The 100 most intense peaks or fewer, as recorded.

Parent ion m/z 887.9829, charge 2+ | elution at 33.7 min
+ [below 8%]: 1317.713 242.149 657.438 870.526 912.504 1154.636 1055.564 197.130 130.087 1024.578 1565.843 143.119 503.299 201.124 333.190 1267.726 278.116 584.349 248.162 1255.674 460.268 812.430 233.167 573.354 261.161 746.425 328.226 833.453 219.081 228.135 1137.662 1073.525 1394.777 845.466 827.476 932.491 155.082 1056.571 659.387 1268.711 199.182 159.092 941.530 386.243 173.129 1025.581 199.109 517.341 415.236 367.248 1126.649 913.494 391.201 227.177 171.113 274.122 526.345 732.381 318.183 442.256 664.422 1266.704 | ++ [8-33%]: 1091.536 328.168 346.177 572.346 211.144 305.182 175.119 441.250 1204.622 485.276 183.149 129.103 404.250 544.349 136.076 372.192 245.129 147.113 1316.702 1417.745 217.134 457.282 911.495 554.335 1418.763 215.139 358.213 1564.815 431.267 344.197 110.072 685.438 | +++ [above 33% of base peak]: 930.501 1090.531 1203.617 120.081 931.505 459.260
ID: LPFTLLC(+57.02)PSSGVGITGR (0.99)
Formula: C79H131N21O23S
Precursor error: +3.7 ppm
Explained intensity: 68%
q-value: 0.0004
Neutral mass: 1773.951 Da
Residues whose order the peaks leave open: L1-P2, G11-V12, G13-I14, T15-G16
Marked peaks: 120.081: imm F, 143.119: internal-GI-CO, 171.113: internal-GI, 175.119: y1+, 183.149: a2+, 197.130: internal-TL-H2O, 199.182: internal-LL-CO, 211.144: b2+, 215.139: internal-TL, 217.134: internal-PF-CO, 227.177: internal-LL, 245.129: internal-PF, 274.122: internal-LC(+57.02), 328.168: internal-PFT-H2O, 328.226: internal-TLL, 333.190: y3+, 346.177: internal-PFT, 358.213: b3+, 431.267: a4+, 441.250: b4-H2O+, 442.256: b4-H2O+ isotope, 459.260: b4+, 460.268: b4+ isotope, 485.276: y5-H2O+, 503.299: y5+, 544.349: a5+, 554.335: b5-H2O+, 572.346: b5+, 573.354: b5+ isotope, 584.349: y6-H2O+, 657.438: a6+, 659.387: y7+, 685.438: b6+, 732.381: internal-PFTLLC(+57.02), 746.425: y8+, 833.453: y9+, 845.466: b7+, 930.501: y10+, 931.505: y10+ isotope, 1073.525: y11-NH3+, 1090.531: y11+, 1091.536: y11+ isotope, 1203.617: y12+, 1204.622: y12+ isotope, 1316.702: y13+, 1317.713: y13+ isotope, 1417.745: y14+, 1564.815: y15+

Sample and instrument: The digesting enzyme was trypsin. The experiment used Q Exactive as its mass spectrometer.